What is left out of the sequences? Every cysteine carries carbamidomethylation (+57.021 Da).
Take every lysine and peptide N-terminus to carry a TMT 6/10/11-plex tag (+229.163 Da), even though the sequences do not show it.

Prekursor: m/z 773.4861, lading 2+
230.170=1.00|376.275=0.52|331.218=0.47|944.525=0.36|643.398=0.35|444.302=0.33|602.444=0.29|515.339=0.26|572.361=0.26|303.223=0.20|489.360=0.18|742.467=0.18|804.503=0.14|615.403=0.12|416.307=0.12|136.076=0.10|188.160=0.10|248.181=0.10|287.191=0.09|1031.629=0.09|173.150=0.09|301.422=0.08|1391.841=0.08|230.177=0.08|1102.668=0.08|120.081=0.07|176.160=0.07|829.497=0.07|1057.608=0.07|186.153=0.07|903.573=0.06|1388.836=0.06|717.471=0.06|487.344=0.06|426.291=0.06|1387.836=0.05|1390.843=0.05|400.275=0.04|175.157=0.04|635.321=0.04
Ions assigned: 230.17 cleaved tag | 303.22 a1 | 331.22 b1 | 376.28 y1 | 416.31 a2 | 426.29 b2-H2O | 444.30 b2 | 487.34 a3 | 489.36 y2 | 515.34 b3 | 572.36 b4 | 602.44 y3 | 615.40 a5 | 643.40 b5 | 717.47 y4 | 742.47 b6 | 804.50 y5 | 829.50 b7 | 903.57 y6 | 944.53 b8 | 1031.63 y8 | 1057.61 b9 | 1102.67 y9
What it could be:
1. TLAGAVSDLLK	near certain
Elemental formula: C64[13C]8H126N14[15N]2O20
Protein match: Talin-2 (Tln2, Q71LX4)
Protein's organism: Mus musculus
Order not shown by the fragments: none

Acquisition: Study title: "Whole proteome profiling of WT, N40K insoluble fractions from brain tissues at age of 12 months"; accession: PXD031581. Sample: Mus musculus. Sample conditions: run type: fraction series; material: hippocampus; time: 12 months of age; extract: RIPA-insoluble fraction (8 M urea, 2% SDS); tmt mix: wild type and N40K transgenic; fraction: 29. The proteins had been digested by trypsin. Spectra were acquired by HCD fragmentation; the instrument was Q Exactive HF.